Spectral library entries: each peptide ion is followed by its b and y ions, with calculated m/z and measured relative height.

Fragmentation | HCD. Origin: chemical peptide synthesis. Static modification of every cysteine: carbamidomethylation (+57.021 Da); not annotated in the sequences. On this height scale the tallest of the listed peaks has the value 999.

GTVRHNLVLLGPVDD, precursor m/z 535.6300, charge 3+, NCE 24
134.045 <403> <y1>
249.072 <623> <y2>
389.720 <102> <b7(2+)>
439.254 <303> <b8(2+)>
495.796 <347> <b9(2+)>
552.338 <147> <b10(2+)>
580.849 <999> <b11(2+)>
629.375 <92> <b12(2+)>
678.909 <267> <b13(2+)>
736.423 <155> <b14(2+)>
990.584 <69> <b9>
1103.668 <70> <b10>
1160.690 <68> <b11>

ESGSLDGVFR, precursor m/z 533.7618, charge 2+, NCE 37
175.119 <185> <y1>
217.082 <55> <b2>
274.103 <11> <b3>
322.187 <199> <y2>
353.698 <6> <y6(2+)>
361.135 <14> <b4>
421.256 <48> <y3>
478.277 <959> <y4>
593.304 <999> <y5>
706.388 <370> <y6>
793.420 <144> <y7>
850.442 <374> <y8>
937.474 <97> <y9>

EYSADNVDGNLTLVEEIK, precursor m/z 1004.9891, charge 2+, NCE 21
147.113 <89> <y1>
260.197 <52> <y2>
293.113 <59> <b2>
380.145 <65> <b3>
389.239 <127> <y3>
518.282 <355> <y4>
617.350 <231> <y5>
680.252 <51> <b6>
730.435 <143> <y6>
779.321 <246> <b7>
815.420 <45> <y15(2+)>
831.482 <232> <y7>
858.936 <356> <y16(2+)>
894.348 <82> <b8>
944.566 <80> <y8>
1058.609 <82> <y9>
1065.412 <43> <b10>
1115.631 <349> <y10>
1178.496 <82> <b11>
1230.658 <999> <y11>
1279.544 <52> <b12>
1329.726 <207> <y12>
1392.628 <69> <b13>
1443.769 <195> <y13>
1491.696 <146> <b14>
1558.796 <181> <y14>
1629.833 <71> <y15>
1716.865 <43> <y16>

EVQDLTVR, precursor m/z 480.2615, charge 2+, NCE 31
175.119 <291> <y1>
229.118 <98> <b2>
244.663 <28> <y4(2+)>
274.187 <245> <y2>
302.177 <5> <y5(2+)>
366.206 <31> <y6(2+)>
375.235 <667> <y3>
415.740 <5> <y7(2+)>
472.204 <7> <b4>
488.319 <570> <y4>
603.346 <995> <y5>
731.405 <999> <y6>
830.473 <31> <y7>

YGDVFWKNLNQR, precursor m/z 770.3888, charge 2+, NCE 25
175.119 <134> <y1>
221.092 <30> <b2>
303.178 <75> <y2>
336.119 <584> <b3>
386.725 <14> <y6(2+)>
417.220 <201> <y3>
435.187 <299> <b4>
479.764 <87> <y7(2+)>
530.305 <173> <y4>
553.299 <507> <y8(2+)>
582.256 <310> <b5>
602.833 <997> <y9(2+)>
644.347 <959> <y5>
660.346 <300> <y10(2+)>
688.857 <273> <y11(2+)>
768.335 <316> <b6>
772.442 <999> <y6>
896.430 <94> <b7>
958.522 <909> <y7>
1010.473 <53> <b8>
1105.590 <634> <y8>
1123.557 <84> <b9>
1204.659 <24> <y9>
1237.600 <39> <b10>
1319.686 <13> <y10>
1365.659 <31> <b11>

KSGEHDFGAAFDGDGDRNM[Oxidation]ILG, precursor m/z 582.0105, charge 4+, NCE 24
189.123 <188> <y2>
401.180 <19> <b7(2+)>
421.519 <22> <b12(3+)>
440.527 <16> <b13(3+)>
465.209 <27> <b9(2+)>
478.869 <16> <b14(3+)>
500.728 <167> <b10(2+)>
563.286 <47> <y5>
574.262 <107> <b11(2+)>
626.266 <204> <b18(3+)>
631.775 <130> <b12(2+)>
660.286 <30> <b13(2+)>
675.278 <999> <b19(3+)>
703.969 <84> <y20(3+)>
712.973 <63> <b20(3+)>
717.800 <34> <b14(2+)>
938.896 <24> <b18(2+)>
1012.414 <157> <b19(2+)>

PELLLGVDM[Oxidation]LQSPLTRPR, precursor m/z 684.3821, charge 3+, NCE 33
175.119 <98> <y1>
227.103 <999> <b2>
272.172 <69> <y2>
340.187 <854> <b3>
413.748 <17> <y7(2+)>
428.273 <11> <y3>
453.271 <259> <b4>
477.778 <16> <y8(2+)>
534.320 <22> <y9(2+)>
566.355 <54> <b5>
607.837 <169> <y10(2+)>
665.351 <61> <y11(2+)>
714.885 <59> <y12(2+)>
722.445 <98> <b7>
743.396 <524> <y13(2+)>
799.938 <461> <y14(2+)>
826.489 <21> <y7>
856.480 <300> <y15(2+)>
890.487 <23> <b16(2+)>
913.022 <330> <y16(2+)>
977.543 <155> <y17(2+)>

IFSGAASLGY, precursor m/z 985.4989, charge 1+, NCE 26
182.081 <26> <y1>
239.103 <129> <y2>
261.160 <106> <b2>
348.192 <83> <b3>
352.187 <191> <y3>
405.213 <63> <b4>
439.219 <232> <y4>
476.250 <471> <b5>
510.256 <332> <y5>
547.287 <999> <b6>
581.293 <82> <y6>
634.320 <932> <b7>
638.314 <162> <y7>
725.346 <312> <y8>
747.404 <629> <b8>
804.425 <324> <b9>
872.415 <51> <y9>

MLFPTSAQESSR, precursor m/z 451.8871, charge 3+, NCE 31
175.095 <22> <y3(2+)>
175.119 <323> <y1>
245.132 <393> <b2>
262.151 <155> <y2>
303.646 <40> <y5(2+)>
339.164 <50> <y6(2+)>
349.183 <737> <y3>
392.200 <91> <b3>
478.226 <999> <y4>
606.284 <516> <y5>
677.321 <166> <y6>
764.353 <120> <y7>